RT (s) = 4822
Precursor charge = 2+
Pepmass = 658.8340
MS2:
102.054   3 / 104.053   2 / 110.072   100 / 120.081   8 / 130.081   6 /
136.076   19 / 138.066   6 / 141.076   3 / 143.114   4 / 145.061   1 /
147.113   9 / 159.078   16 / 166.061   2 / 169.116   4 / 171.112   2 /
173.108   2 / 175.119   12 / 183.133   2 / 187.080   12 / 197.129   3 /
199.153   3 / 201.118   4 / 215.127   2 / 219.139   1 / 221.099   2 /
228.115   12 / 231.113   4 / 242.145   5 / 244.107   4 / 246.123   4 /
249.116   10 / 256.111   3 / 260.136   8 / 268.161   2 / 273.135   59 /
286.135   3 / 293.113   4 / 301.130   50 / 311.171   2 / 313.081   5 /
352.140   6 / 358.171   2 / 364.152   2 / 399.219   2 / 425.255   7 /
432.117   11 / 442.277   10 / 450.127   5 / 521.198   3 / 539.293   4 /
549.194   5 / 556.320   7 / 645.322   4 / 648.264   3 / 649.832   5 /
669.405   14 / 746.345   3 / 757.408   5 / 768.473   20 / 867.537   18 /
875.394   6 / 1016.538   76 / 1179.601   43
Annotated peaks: imm(H) 110.072; y9 1016.538; a2 273.135; b2 301.130; y10 1179.601; y7 768.473; imm(Y) 136.076; y8 867.537; y6 669.405; y1 175.119; b3-H2O 432.117; y4 442.277; y5 556.320; y4-NH3 425.255; b7 875.394; b3 450.127; prec-H2O++ 649.832; b4 549.194; y5-NH3 539.293; a4 521.198; internal PV 197.129; b5 648.264; internal VA 171.112; internal NPV 311.171
Peptide candidates: {"HYC(mmts)VVLNPVAR": "99%"}
Molecular formula: C58H93N17O14S2
Share of listed intensity explained: 73%
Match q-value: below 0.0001
Precursor neutral mass: 1315.653 Da
Order not shown by the fragments: P8-A10

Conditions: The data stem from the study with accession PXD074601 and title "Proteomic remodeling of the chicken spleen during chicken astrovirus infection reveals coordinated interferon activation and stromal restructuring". The sample comes from Gallus gallus. Experimental condition: strain: specific-pathogen-free White Leghorn; material: spleen; time: 4 days post-infection. The protease used was trypsin. Spectra were acquired on Q Exactive.